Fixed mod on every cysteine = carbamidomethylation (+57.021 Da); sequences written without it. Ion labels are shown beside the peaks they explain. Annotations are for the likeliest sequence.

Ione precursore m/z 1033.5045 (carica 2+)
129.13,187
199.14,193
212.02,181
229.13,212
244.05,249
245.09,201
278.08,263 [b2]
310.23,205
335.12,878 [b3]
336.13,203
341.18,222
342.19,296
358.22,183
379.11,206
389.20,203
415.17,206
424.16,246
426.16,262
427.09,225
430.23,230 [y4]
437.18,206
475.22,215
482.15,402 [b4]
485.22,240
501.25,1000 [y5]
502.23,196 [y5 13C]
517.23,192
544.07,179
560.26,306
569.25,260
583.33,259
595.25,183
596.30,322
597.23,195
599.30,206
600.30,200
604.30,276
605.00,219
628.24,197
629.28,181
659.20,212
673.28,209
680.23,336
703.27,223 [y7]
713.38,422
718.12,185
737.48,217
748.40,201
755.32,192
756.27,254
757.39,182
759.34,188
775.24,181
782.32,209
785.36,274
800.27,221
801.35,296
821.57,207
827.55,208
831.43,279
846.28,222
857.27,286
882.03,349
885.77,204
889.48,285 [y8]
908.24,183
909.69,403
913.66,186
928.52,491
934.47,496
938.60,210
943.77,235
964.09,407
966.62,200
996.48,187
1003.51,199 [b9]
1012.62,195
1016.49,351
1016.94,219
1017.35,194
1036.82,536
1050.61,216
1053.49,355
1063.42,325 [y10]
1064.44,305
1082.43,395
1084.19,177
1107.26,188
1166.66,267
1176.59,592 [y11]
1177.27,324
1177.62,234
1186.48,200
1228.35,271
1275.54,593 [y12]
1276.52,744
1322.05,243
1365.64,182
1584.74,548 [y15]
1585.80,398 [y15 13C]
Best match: NYGM[Oxidation]PLVVLSSWSDAPGTR (confidence 99%)
Molecular formula: C91H140N24O29S; Calculated monoisotopic mass: 2064.9939 Da; Mass error: +0.3 ppm; Bond coverage: 10 of 18; Taxon: Trichodesmium erythraeum

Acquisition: Biological source: Trichodesmium erythraeum IMS101. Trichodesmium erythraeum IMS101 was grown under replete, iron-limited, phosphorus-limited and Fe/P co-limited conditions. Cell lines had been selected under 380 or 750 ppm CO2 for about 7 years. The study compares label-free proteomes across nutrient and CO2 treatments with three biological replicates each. Conditions of this sample: strain: IMS101. Proteolysis: trypsin. Acquisition was done on Orbitrap Fusion. Low-resolution MS/MS; allow 0.5 m/z on fragment masses.